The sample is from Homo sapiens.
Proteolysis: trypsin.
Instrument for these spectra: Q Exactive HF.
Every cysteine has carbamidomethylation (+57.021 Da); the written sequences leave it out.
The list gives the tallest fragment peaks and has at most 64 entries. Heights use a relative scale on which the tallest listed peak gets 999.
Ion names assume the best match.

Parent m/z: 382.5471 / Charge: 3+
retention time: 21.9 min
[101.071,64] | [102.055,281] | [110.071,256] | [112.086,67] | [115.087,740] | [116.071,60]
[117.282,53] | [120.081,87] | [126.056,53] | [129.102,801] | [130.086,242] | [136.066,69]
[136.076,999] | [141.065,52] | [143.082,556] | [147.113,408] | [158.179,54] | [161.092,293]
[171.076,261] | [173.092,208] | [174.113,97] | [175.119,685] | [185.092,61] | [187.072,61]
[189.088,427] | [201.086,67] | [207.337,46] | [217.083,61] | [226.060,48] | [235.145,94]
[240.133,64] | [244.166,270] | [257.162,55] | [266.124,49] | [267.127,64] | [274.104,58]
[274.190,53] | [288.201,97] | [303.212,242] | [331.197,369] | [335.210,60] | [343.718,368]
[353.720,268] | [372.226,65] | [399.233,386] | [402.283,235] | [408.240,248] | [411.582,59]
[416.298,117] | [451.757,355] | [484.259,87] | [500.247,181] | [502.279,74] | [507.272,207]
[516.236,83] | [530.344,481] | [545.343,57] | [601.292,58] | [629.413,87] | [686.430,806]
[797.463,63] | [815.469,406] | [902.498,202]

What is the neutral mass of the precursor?
Computed: 1144.619 Da. Method: (m/z − 1.00728) × 3.

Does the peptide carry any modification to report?
No, none.

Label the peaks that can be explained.
101.071 imm Q | 102.055 imm E | 112.086 imm R-17 | 115.087 a2 | 143.082 b2 | 161.092 int(TS-28) | 171.076 int(TS-18) | 173.092 int(AT) | 175.119 y1 | 187.072 int(EG) | 189.088 int(TS) | 217.083 int(SE) | 257.162 y4-17(2+) | 274.104 int(SEG) | 303.212 y2 | 335.210 y6-17(2+) | 343.718 y6(2+) | 399.233 y7-18(2+) | 402.283 y3 | 408.240 y7(2+) | 451.757 y8(2+) | 502.279 y9(2+) | 530.344 y4 | 629.413 y5 | 686.430 y6 | 797.463 y7-18 | 815.469 y7 | 902.498 y8

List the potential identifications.
AATSEGVQVKR
Conf.: almost certain

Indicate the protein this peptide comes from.
Methyl-CpG-binding protein 2 (MECP2, P51608), residues 201 to 211.

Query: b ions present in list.
b2.

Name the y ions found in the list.
y1, y2, y3, y4, y5, y6, y7, y8 and y9.